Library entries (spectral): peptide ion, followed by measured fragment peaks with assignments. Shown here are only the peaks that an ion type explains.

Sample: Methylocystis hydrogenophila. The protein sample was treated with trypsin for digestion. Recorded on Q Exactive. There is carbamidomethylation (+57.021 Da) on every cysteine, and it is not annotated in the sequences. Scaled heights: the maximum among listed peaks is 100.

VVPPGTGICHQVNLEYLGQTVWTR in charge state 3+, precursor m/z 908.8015
199.14 11 b2
228.13 5 internal QV
276.17 6 y2
462.25 16 y3
523.29 4 internal PPGTGI
561.31 9 y4
662.36 16 y5
790.42 14 y6
830.42 4 y7-NH3
842.76 37 y22^3+
847.44 100 y7
960.53 46 y8
1123.59 53 y9
1166.58 8 y20^2+
1215.11 27 y21^2+
1252.63 38 y10
1255.12 4 y22-NH3^2+
1263.64 47 y22^2+
1365.72 15 y11
1479.76 29 y12
1578.83 12 y13
Chance of being right: 99%

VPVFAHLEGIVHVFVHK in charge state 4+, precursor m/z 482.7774
147.11 28 y1
169.13 100 a2
197.13 40 b2
209.10 10 internal AH
237.13 9 internal VH
266.16 30 y2-H2O
284.17 35 y2
322.19 6 internal AHL
344.20 8 internal PVF
356.17 8 internal FAH
415.23 9 internal PVFA
458.01 27 y16^4+
458.26 33 y16^4+ isotope
472.27 12 y12^3+
495.95 8 y13^3+
518.31 9 y9^2+
530.31 29 y4
544.97 48 y14^3+
578.00 20 y15^3+
582.83 8 y10^2+
583.33 11 y10^2+ isotope
610.34 9 y16^3+
629.38 31 y5
639.37 12 y11^2+
707.90 23 y12^2+
766.43 28 y6
816.95 22 y14^2+
1063.58 23 b10
1146.63 7 y10-H2O
Chance of being right: 99%